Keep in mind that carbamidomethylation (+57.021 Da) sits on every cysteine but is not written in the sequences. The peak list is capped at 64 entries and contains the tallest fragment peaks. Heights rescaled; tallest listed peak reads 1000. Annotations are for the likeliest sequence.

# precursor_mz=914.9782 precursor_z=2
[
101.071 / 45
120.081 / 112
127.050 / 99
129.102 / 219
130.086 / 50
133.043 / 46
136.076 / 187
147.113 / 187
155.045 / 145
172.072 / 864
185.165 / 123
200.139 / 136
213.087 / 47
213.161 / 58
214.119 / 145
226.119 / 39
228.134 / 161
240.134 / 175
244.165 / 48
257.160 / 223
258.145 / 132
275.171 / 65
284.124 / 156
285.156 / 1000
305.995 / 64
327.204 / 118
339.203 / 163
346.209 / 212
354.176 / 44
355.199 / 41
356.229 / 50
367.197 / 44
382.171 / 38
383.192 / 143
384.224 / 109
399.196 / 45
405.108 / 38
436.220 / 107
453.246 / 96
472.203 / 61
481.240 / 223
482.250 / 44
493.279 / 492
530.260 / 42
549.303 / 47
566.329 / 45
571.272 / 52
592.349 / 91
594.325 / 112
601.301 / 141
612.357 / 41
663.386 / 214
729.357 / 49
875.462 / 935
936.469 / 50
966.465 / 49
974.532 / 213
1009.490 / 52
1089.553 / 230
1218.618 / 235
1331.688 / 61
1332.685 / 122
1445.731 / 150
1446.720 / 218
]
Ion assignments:
* 285.156 = b3
* 875.462 = y8
* 172.072 = b2
* 493.279 = y4
* 1218.618 = y11
* 1089.553 = y10
* 257.160 = a3
* 481.240 = b5-NH3
* 129.102 = y1-H2O
* 663.386 = y6
* 974.532 = y9
* 346.209 = y3
* 147.113 = y1
* 228.134 = int(NL)
* 284.124 = int(PDA)
* 1445.731 = y13
* 214.119 = int(VN)
* 155.045 = b2-NH3
* 383.192 = int(VPDA)
* 601.301 = int(PDAVFA)
* 200.139 = int(NL-CO)
* 258.145 = y2-NH3
* 185.165 = int(LV-CO)
* 327.204 = int(NLV)
* 594.325 = b6-NH3
* 120.081 = Imm-F
* 384.224 = b4
* 592.349 = y5
* 275.171 = y2
* 1331.688 = y12
* 472.203 = int(NLED)
* 213.161 = int(LV)
* 356.229 = a4
* 130.086 = y1-NH3
* 936.469 = b9-H2O
* 213.087 = int(PD)
* 101.071 = Imm-Q
* 367.197 = b4-NH3
* 530.260 = int(PDAVF)
Ranking:
1. GNLVNLEDVPDAVFAQK (99%)
Modified residues: none
Chemical formula: C81H129N21O27
Precursor error: +2.8 ppm
Backbone bonds with an ion: 14 of 16
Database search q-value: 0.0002
Taxon: Clostridioides difficile
Observed mass: 1827.942 Da

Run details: The material is from Clostridioides difficile 630. Experimental condition: strain: 630; material: spores; extract: total spore proteins, urea 8 M. The enzyme used for digestion was trypsin. Instrument and fragmentation method: Q Exactive HF, HCD.